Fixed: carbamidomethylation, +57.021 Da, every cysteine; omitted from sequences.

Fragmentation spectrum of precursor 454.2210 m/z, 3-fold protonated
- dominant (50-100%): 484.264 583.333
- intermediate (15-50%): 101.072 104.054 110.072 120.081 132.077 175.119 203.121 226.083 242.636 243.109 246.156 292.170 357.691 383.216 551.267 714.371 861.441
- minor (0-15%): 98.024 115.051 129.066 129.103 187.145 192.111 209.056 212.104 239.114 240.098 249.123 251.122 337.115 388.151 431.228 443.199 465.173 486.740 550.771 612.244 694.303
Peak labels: 175.119 y1 | 246.156 y2 | 383.216 y3 | 192.111 y3 2+ | 484.264 y4 | 242.636 y4 2+ | 583.333 y5 | 292.170 y5 2+ | 714.371 y6 | 357.691 y6 2+ | 861.441 y7 | 431.228 y7 2+ | 243.109 b2 | 486.740 y8-H2O 2+ | 550.771 y9-H2O 2+ | 551.267 y9-NH3 2+ | 226.083 b2-NH3 | 239.114 internal TH | 101.072 imm Q | 104.054 imm M | 110.072 imm H | 120.081 imm F
Sequences that fit:
1. NQQEFMVTHAR [99%]
Mods: none | Chemical formula: C57H89N19O18S | Monoisotopic mass: 1359.6354 Da | Matched intensity: 72% | Bonds covered: 8 of 10 | From protein: Plasminogen receptor (KT) (Plgrkt, Q9D3P8) | Location: 15-25 | Precursor neutral mass: 1359.641 Da | Residues whose order the peaks leave open: N1-Q2, Q3-E4

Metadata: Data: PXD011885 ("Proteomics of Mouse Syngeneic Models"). The material is from Mus musculus. Sample conditions: strain: RENCA; tumor type: renal cancer; extract: membrane-enriched fraction. Proteins were cut into peptides with trypsin. Setup: Q Exactive, HCD.